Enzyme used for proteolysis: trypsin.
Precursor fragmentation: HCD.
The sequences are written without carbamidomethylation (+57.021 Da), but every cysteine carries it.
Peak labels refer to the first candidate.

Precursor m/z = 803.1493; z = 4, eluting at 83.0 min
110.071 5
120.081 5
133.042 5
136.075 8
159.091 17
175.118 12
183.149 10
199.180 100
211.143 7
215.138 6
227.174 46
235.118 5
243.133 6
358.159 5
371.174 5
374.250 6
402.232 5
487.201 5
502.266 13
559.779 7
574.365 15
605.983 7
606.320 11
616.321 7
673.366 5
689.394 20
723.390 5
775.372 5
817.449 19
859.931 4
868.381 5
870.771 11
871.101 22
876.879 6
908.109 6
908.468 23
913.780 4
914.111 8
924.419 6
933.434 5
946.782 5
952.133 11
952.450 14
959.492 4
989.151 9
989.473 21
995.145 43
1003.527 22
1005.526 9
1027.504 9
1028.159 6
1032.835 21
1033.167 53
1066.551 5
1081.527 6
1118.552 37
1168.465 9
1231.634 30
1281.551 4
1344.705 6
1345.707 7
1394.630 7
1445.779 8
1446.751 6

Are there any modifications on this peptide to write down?
No reportable modification.

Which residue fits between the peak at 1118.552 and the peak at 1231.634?
Delta = 113.082; match: leucine or isoleucine (L/I) (residue mass 113.084).

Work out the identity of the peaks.
  175.118 y1
  374.250 y3
  574.365 y5
  689.394 y6
  817.449 y7
  1003.527 y8
  502.266 y8++
  1118.552 y9
  559.779 y9++
  1231.634 y10
  616.321 y10++
  1344.705 y11
  1445.779 y12
  723.390 y12++
  908.468 y15++
  605.983 y15+++
  870.771 y22+++
  913.780 y23+++
  952.133 y24+++
  995.145 y25+++
  1032.835 y26+++
  227.174 b2
  1394.630 b12
  933.434 b16++
  924.419 b16-H2O++
  199.180 a2
  183.149 int(PL-CO)
  211.143 int(PL)
  215.138 int(TL)
  235.118 int(PH)
  243.133 int(LE)
  358.159 int(LED)
  371.174 int(PLC)
  487.201 int(LEDE)
  110.071 imm H
  133.042 imm C(cam)
  159.091 imm W
  606.320 y15+++ 13C
  871.101 y22+++ 13C
  914.111 y23+++ 13C
  1033.167 y26+++ 13C
  1345.707 y11 13C

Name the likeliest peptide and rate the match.
ILEDEPHSKDETPLCTLLDWQDSLAKR (confidence 0.99)

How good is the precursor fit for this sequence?
That is an error of -0.9 ppm, since the calculated m/z is 803.1500.

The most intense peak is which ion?
The peak at m/z 199.180 is a2: the first 2 residues (IL), charge 1+, minus CO.

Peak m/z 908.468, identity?
That's y15++ at m/z 908.468, in other words the last 15 residues (PLCTLLDWQDSLAKR), charge 2+.